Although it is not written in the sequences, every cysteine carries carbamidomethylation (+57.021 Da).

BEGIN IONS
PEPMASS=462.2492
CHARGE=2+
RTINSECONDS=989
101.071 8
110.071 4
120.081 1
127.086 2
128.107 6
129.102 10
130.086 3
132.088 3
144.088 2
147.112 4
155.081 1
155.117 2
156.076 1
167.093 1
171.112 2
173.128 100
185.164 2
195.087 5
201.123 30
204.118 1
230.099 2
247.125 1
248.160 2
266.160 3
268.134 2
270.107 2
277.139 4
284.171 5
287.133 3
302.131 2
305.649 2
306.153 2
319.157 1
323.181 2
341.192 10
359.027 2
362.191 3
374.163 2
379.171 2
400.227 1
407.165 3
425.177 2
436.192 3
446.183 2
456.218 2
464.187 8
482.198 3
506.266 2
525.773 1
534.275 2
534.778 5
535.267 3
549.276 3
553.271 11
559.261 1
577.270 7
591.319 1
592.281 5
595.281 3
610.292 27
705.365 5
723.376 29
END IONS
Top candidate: TVIGPDGHK (99%)
Calculated mass: 922.4872 Da; Precursor mass error: -3.7 ppm; Source protein: Fibrinogen alpha chain (FGA, P02671); Measured neutral mass: 922.484 Da; Order not shown by the fragments: T1-V2
Marked peaks: [(110.071, "Imm-H"), (127.086, "int(GP-CO)"), (129.102, "y1-H2O"), (130.086, "y1-NH3"), (147.112, "y1"), (155.081, "int(GP)"), (167.093, "int(GH-CO)"), (171.112, "int(IG)"), (173.128, "a2"), (195.087, "int(GH)"), (201.123, "b2"), (266.160, "y2-H2O"), (268.134, "y5-H2O(2+)"), (270.107, "int(GPD)"), (277.139, "y5(2+)"), (284.171, "y2"), (305.649, "y6(2+)"), (323.181, "y3-H2O"), (341.192, "y3"), (362.191, "y7(2+)"), (407.165, "int(PDGH)"), (456.218, "y4"), (553.271, "y5"), (592.281, "y6-H2O"), (610.292, "y6"), (705.365, "y7-H2O"), (723.376, "y7")]

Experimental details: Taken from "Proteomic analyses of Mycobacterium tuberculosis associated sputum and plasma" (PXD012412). Organisms in this study: Mycobacterium tuberculosis and Homo sapiens. Enzymatic digestion was performed using trypsin. The spectra come from Q Exactive, and fragmentation was by HCD.